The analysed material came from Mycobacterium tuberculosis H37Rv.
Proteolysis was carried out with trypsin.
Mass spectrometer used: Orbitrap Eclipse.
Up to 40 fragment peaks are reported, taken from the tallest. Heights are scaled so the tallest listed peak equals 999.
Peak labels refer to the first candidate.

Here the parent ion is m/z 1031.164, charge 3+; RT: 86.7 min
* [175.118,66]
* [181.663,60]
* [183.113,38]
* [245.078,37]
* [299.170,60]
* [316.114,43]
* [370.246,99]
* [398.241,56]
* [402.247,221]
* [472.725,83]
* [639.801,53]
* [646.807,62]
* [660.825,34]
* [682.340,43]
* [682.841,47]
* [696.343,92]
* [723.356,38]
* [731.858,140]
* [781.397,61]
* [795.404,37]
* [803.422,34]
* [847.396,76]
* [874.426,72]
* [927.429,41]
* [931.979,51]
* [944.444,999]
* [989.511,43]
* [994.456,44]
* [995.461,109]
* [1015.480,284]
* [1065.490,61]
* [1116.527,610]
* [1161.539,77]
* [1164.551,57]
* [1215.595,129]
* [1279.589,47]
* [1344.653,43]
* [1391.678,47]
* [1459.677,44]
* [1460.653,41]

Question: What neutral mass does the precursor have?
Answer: 3090.470 Da; that is (m/z − 1.00728) times 3.

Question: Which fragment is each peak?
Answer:
y(1)	175.118
DE internal	245.078
b(4)	299.170
ADE internal	316.114
a(5)	370.246
b(5)	398.241
y(4)	402.247
y(9)++	472.725
b(14)++	639.801
b(15)++	696.343
b(16)-NH3++	723.356
b(16)++	731.858
b(17)++	781.397
y(8)	847.396
b(19)++	874.426
y(9)-NH3	927.429
y(9)	944.444
b(11)	995.461
y(10)	1015.480
y(11)	1116.527
y(12)	1215.595
b(27)-NH3++	1279.589
y(13)	1344.653
b(15)	1391.678
y(14)	1459.677

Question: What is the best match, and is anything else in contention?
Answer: AGLGVAM[Oxidation]GNAHPDALAVADEVTAPNSEDGVAR
Estimated probability: 99%

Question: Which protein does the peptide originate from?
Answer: Conserved protein (Rv3813c, O07810), residues 235 to 266.

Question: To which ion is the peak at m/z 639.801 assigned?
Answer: m/z 639.801 is b(14)++: the first 14 residues (AGLGVAMGNAHPDA), charge 2+.